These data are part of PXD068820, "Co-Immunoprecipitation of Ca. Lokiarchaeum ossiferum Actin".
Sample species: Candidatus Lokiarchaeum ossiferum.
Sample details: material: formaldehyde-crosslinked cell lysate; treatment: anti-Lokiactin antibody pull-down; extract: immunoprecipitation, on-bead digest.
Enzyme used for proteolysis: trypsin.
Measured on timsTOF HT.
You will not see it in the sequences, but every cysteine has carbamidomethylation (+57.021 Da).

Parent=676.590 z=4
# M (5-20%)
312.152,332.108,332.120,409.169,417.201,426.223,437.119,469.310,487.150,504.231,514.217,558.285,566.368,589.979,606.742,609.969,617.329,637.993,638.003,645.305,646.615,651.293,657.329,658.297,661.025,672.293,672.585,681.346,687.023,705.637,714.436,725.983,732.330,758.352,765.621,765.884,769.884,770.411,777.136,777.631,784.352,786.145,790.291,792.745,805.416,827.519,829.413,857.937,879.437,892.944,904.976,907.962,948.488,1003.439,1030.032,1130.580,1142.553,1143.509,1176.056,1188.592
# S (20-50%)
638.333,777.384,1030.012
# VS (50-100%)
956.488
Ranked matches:
#1 ISEDSLFPTQFVHDGFIISHSAQK (confidence 60%)
Measured neutral mass: 2702.331 Da
Matched peaks: 312.152 b3-H2O+; 332.108 internal-SED; 514.217 b5-H2O+; 637.993 y17+++; 638.333 y17+++ iso1; 645.305 b6+; 657.329 y6+; 687.023 y18+++; 770.411 y7+; 907.962 y16++; 956.488 y17++; 1030.032 y18++